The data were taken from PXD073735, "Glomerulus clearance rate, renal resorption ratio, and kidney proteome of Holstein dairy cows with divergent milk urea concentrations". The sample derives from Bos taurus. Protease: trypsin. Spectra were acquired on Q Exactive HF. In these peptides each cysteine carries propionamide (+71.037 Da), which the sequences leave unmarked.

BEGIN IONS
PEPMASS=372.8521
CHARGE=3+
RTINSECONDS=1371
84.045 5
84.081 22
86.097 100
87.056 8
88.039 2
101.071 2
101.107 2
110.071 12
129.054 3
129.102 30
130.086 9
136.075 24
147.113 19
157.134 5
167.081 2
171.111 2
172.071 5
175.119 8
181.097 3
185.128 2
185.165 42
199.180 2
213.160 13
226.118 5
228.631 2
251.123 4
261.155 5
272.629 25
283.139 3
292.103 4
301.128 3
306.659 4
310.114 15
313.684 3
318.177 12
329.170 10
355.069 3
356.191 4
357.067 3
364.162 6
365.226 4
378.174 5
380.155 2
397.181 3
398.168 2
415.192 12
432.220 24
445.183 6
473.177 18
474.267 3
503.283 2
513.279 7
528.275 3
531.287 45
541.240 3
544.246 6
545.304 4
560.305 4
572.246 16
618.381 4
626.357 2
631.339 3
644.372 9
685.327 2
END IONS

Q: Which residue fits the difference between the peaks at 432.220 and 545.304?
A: The two peaks differ by 113.084; this matches leucine or isoleucine (L/I), residue mass 113.084.

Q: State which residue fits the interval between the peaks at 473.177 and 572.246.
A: A gap of 99.069 fits valine (V), residue mass 99.068.

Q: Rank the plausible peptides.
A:
  GDHYVLNGNK (very strong)

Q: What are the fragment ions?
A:
86.097	imm(L/I)
185.165	internal VL-CO
129.102	y1-H2O
136.075	imm(Y)
432.220	y4
84.081	imm(K-NH3)
147.113	y1
473.177	b4
572.246	b5
310.114	b3
213.160	internal VL
318.177	y3
110.071	imm(H)
415.192	y4-NH3
130.086	y1-NH3
644.372	y6
87.056	imm(N)
513.279	internal HYVL
544.246	a5
445.183	a4
261.155	y2
172.071	internal NG
292.103	b3-H2O
545.304	y5
528.275	y5-NH3
301.128	internal HY
685.327	b6
88.039	imm(D)
101.107	imm(K)

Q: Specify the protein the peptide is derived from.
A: Isovaleryl-CoA dehydrogenase, mitochondrial (IVD, Q3SZI8), residues 187 to 196.

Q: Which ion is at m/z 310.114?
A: The peak at m/z 310.114 is assigned to b3, which represents the first 3 residues (GDH), charge 1+.